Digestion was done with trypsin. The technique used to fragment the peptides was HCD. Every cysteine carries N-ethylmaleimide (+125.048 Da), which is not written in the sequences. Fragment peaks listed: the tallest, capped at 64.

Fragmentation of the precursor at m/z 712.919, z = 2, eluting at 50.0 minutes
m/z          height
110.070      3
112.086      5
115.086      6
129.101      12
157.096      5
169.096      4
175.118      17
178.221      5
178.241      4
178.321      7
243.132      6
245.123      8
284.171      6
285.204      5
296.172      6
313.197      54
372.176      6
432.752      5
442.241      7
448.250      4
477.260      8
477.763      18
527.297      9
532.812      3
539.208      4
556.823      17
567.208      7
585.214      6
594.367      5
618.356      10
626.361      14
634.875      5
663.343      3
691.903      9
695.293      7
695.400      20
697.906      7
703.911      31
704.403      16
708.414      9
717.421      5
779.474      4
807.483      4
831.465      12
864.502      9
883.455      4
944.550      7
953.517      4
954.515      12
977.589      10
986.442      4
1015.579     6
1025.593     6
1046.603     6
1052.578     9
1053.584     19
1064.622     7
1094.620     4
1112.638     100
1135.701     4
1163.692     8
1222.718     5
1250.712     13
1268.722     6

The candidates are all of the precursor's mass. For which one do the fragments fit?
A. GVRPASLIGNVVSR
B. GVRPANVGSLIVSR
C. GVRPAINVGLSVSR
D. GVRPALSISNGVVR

C; GVRPAINVGLSVSR.

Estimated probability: 0.99
Fragment assignments: {"y1": 175.118, "y4": 448.250, "y6": 618.356, "y7": 717.421, "y8": 831.465, "y9": 944.550, "y10": 1015.579, "y11": 1112.638, "y11++": 556.823, "y12": 1268.722, "y12++": 634.875, "b2": 157.096, "b3": 313.197, "b6": 594.367, "b7": 708.414, "b8": 807.483, "b9": 864.502, "b9++": 432.752, "b10": 977.589, "b11": 1064.622, "b11++": 532.812, "b12": 1163.692, "b13": 1250.712, "y2-NH3": 245.123, "y11-H2O": 1094.620, "y12-NH3++": 626.361, "b3-NH3": 296.172, "b11-H2O": 1046.603, "a2": 129.101, "a3": 285.204, "a13": 1222.718, "precursor-H2O++": 703.911, "precursor-NH3++": 704.403, "PA internal": 169.096, "R-NH3 immonium": 112.086}